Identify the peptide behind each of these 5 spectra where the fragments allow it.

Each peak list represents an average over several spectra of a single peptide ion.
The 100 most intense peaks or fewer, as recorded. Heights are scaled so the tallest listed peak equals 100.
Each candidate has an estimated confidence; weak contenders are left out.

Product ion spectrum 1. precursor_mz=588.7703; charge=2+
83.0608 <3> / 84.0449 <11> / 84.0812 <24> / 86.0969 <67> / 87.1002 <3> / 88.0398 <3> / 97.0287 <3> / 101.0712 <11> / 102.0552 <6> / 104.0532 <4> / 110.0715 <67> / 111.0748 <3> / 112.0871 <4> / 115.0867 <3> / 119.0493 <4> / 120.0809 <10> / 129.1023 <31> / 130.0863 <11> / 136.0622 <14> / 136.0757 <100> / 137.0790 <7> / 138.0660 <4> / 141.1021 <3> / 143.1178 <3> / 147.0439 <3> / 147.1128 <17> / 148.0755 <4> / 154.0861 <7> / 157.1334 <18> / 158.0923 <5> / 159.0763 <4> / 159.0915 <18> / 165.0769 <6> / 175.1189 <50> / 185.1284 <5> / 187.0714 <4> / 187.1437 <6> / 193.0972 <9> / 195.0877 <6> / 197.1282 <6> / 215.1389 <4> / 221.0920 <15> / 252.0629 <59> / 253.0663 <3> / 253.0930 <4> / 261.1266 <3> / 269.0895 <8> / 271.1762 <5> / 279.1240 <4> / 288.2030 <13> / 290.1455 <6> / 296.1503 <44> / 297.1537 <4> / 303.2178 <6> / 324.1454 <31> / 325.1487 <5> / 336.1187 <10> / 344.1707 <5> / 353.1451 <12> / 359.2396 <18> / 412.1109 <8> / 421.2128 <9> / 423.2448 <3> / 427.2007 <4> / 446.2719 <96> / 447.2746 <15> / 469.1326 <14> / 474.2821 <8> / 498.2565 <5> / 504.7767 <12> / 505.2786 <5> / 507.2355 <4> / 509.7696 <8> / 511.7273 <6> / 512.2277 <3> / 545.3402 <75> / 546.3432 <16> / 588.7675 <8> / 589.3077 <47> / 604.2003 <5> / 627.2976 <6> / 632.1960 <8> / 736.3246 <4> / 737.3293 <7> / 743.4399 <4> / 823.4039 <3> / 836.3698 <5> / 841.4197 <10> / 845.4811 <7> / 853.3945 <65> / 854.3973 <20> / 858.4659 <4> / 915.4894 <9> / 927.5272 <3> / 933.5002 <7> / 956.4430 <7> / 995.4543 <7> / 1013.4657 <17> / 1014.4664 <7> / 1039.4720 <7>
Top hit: HWPEEHWR [0.99]
Calculated monoisotopic mass: 1175.5261 Da
Bonds covered: 5 of 7
From protein: Lipopolysaccharide heptosyltransferase 1 (waaC, P24173)
Peaks accounted for:
  84.04 immonium E-H2O
  102.06 immonium E
  110.07 immonium H
  111.07 immonium H M+1
  112.09 immonium R-NH3
  158.09 y1-NH3
  159.09 immonium W
  175.12 y1
  296.15 a2
  297.15 a2 M+1
  324.15 b2
  325.15 b2 M+1
  344.17 y2-NH3
  427.20 y6++
  498.26 y3
  511.73 y7-NH3++
  512.23 y7-NH3++ M+1
  588.77 p++
  627.30 y4
  836.37 y6-NH3
  853.39 y6
  854.40 y6 M+1
  1039.47 y7

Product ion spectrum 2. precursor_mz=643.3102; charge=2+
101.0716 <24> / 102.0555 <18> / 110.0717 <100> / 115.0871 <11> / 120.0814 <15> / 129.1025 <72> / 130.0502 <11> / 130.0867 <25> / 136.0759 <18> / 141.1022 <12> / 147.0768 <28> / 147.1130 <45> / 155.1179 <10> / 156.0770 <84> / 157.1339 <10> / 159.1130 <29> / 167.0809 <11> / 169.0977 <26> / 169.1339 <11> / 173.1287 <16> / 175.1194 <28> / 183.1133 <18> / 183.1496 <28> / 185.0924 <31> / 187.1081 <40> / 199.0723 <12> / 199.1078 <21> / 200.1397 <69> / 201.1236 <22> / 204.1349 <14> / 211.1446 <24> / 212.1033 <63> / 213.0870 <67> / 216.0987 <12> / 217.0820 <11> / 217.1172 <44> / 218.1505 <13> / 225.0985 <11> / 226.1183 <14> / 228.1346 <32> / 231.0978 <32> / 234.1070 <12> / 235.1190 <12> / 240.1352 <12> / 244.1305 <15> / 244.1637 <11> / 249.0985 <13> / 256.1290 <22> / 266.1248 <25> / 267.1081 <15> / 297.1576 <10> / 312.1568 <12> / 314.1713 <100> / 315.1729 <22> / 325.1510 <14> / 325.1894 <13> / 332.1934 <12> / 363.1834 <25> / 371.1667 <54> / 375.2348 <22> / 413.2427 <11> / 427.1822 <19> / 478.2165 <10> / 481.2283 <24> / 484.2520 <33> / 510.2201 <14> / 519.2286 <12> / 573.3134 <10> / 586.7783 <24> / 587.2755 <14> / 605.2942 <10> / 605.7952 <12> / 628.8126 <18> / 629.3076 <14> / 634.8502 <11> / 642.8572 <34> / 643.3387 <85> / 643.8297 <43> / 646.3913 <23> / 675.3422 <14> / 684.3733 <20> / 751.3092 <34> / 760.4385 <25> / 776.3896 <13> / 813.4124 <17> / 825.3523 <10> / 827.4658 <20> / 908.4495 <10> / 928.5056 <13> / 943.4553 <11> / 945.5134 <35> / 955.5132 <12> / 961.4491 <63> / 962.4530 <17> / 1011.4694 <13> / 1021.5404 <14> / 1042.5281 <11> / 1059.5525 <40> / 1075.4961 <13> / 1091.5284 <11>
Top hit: GHSDLTGQSANAK [0.90]
Calculated monoisotopic mass: 1284.6058 Da
Bonds covered: 6 of 12
Peaks accounted for:
  101.07 immonium Q
  110.07 immonium H
  129.10 y1-H2O
  130.09 y1-NH3
  147.11 y1
  200.14 y2-H2O
  201.12 y2-NH3
  218.15 y2
  332.19 y3
  605.80 y12-H2O++
  675.34 y7
  776.39 y8
  1091.53 y11

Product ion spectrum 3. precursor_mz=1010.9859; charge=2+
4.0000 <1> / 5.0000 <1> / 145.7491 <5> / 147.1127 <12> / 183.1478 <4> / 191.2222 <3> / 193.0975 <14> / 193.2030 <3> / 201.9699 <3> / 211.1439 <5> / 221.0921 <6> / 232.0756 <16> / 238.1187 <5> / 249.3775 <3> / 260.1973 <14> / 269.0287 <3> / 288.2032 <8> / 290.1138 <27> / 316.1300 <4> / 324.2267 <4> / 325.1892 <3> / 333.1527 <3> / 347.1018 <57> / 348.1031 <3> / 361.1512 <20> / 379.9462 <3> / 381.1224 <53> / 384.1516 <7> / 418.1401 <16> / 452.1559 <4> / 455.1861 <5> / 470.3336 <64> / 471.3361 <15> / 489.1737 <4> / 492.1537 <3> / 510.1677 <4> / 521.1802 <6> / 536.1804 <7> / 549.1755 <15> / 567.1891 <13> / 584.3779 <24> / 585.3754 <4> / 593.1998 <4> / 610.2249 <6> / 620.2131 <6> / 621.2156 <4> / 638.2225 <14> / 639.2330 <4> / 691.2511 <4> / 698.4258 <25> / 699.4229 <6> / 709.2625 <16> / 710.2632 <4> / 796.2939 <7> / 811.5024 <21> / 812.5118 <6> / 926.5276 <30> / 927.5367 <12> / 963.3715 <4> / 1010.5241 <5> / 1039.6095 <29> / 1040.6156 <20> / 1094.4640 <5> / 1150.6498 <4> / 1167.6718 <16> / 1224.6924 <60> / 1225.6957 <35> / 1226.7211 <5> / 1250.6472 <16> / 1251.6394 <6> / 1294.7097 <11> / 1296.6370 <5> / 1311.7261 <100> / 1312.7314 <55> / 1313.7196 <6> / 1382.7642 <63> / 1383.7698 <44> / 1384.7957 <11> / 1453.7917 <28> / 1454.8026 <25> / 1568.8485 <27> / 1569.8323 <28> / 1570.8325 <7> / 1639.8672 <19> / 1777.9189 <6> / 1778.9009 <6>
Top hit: GYC(+57.02)ADAASGQ(+0.98)LDLNNPLIK [0.98]
Calculated monoisotopic mass: 2019.9572 Da
Bonds covered: 15 of 18
From protein: D-mannonate oxidoreductase (uxuB, P39160)
Peaks accounted for:
  147.11 y1
  183.15 int PL-CO
  193.10 a2
  211.14 int PL
  221.09 b2
  232.08 int C(+57.02)A
  260.20 y2
  324.23 int PLI
  325.19 int NPL
  347.10 int C(+57.02)AD
  348.10 int C(+57.02)AD M+1
  381.12 b3
  418.14 int C(+57.02)ADA
  452.16 b4
  470.33 y4
  471.34 y4 M+1
  510.17 int YC(+57.02)AD
  549.18 b5-H2O
  567.19 b5
  584.38 y5
  585.38 y5 M+1
  610.22 a6
  620.21 b6-H2O
  621.22 b6-H2O M+1
  638.22 b6
  639.23 b6 M+1
  691.25 b7-H2O
  698.43 y6
  699.42 y6 M+1
  709.26 b7
  710.26 b7 M+1
  796.29 b8
  811.50 y7
  812.51 y7 M+1
  926.53 y8
  927.54 y8 M+1
  1039.61 y9
  1040.62 y9 M+1
  1150.65 y10-H2O
  1294.71 y12-H2O
  1569.83 y15
  1570.83 y15 M+1

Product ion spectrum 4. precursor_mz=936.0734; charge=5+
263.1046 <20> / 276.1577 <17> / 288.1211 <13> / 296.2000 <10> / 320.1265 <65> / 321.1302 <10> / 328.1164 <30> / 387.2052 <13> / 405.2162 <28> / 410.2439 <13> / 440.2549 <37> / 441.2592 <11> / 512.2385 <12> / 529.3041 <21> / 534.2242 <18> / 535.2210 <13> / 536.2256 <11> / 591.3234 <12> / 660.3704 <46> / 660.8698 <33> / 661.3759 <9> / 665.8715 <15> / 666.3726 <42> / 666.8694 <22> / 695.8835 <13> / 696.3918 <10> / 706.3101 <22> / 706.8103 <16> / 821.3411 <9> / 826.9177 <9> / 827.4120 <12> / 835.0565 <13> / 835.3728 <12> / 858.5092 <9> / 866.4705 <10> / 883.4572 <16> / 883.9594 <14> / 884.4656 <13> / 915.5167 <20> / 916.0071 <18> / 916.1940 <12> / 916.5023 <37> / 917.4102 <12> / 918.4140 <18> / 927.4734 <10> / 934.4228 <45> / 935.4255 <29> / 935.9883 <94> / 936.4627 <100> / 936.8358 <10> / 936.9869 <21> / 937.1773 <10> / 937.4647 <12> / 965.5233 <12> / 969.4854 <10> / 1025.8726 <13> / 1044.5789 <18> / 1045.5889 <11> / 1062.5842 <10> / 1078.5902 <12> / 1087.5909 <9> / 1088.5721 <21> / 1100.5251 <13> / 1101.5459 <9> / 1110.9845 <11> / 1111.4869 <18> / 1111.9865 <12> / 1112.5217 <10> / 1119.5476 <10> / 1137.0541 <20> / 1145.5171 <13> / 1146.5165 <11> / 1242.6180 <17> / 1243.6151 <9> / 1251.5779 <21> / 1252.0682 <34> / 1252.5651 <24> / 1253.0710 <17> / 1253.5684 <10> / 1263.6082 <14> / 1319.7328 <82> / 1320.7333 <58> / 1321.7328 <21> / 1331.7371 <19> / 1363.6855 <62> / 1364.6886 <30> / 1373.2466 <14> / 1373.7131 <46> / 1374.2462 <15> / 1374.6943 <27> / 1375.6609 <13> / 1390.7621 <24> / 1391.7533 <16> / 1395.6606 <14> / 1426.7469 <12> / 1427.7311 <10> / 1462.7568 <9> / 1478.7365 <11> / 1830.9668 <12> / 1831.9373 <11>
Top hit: GQYGHVVIDMYPLEPGSNPKGYEFINDIKGGVIPGEYIPAVDK [0.60]
Peaks accounted for:
  529.30 y5
  916.50 y8-H2O
  969.49 b9
  1088.57 y10
  1100.53 b10
  1101.55 b10 M+1
  1263.61 b11

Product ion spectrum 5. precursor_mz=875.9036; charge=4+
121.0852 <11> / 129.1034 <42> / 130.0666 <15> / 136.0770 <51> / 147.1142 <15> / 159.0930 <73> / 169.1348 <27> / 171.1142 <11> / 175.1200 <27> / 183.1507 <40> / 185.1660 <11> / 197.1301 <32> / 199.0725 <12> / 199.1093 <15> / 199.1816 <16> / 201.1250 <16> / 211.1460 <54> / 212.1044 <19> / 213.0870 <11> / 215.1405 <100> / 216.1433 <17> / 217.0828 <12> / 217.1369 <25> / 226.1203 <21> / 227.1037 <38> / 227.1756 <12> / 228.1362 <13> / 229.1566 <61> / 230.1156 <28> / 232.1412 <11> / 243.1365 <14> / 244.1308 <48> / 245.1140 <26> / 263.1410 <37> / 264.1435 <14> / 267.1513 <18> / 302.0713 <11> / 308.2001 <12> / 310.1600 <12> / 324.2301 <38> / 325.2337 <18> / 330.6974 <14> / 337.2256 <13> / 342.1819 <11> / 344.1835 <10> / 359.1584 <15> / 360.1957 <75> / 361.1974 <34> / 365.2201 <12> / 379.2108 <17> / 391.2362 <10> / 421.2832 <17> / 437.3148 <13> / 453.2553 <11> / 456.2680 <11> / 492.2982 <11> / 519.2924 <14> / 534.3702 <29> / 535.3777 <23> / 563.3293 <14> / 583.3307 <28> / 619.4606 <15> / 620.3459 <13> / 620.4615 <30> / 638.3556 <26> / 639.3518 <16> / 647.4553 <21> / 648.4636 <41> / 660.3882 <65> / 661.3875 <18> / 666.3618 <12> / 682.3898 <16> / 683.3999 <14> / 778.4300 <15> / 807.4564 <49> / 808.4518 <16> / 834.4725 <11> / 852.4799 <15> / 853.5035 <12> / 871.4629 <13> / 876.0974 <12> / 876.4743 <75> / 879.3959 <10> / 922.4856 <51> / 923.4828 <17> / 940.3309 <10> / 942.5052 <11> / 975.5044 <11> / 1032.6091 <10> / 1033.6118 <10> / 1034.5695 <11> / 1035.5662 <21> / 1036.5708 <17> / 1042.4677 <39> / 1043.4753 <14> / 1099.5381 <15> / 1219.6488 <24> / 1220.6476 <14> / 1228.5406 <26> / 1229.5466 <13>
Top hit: GQEHALENYWPVM(+15.99)GVEFSEDMLDFPALFGR [0.50]; GQEHALENYWPVMGVEFSEDM(+15.99)LDFPALFGR [0.40]
From protein: tRNA (guanine-N(7)-)-methyltransferase (trmB, P0A8I5)
Peaks accounted for for the leading candidate:
  136.08 immonium Y
  159.09 immonium W
  175.12 y1
  232.14 y2
  330.70 y6++
  361.20 y3-H2O
  379.21 y3
  492.30 y4
  563.33 y5
  660.39 y6
  661.39 y6 M+1
  807.46 y7
  808.45 y7 M+1
  879.40 b8
  922.49 y8
  923.48 y8 M+1
  1035.57 y9
  1036.57 y9 M+1
  1042.47 b9
  1043.48 b9 M+1
  1228.54 b10
  1229.55 b10 M+1

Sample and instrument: The biological source of the sample is Escherichia coli. The method of fragmentation was HCD.